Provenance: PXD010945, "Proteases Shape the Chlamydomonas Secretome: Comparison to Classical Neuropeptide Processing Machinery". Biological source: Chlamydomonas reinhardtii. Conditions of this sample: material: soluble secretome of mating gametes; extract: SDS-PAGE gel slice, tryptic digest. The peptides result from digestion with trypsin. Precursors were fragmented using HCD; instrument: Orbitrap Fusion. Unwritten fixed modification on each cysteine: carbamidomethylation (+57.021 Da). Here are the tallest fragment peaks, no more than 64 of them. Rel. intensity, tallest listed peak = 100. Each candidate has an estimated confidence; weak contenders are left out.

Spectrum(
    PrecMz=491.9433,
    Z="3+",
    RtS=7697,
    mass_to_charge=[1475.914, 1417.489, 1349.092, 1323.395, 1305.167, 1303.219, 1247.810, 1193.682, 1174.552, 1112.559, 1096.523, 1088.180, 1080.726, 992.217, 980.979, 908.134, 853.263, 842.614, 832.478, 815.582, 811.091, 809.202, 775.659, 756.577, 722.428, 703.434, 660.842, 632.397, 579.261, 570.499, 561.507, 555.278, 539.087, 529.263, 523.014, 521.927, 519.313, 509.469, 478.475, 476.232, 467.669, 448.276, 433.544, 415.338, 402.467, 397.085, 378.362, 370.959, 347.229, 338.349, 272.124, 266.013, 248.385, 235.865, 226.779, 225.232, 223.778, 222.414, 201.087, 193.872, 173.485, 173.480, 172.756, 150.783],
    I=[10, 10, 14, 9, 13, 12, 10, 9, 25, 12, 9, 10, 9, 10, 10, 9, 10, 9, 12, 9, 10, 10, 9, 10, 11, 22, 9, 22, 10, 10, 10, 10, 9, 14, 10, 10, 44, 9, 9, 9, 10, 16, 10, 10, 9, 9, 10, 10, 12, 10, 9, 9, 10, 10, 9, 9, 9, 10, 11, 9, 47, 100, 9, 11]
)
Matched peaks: [(347.229, "y3 +SLK"), (448.276, "y4 +T"), (519.313, "y5 +A"), (632.397, "y6 +L"), (703.434, "y7 +A"), (832.478, "y8 +E"), (529.263, "b6")]
Candidate: GSLAEALEALATSLK
P(correct): 99%
Next best: none found
Protein: Armadillo repeat-containing protein 6 (CHLRE_07g343850v5, A0A2K3DKS4)
Position in protein: 82-96
Neutral mass: 1472.808 Da
Residues whose order the peaks leave open: G1-A6, S13-K15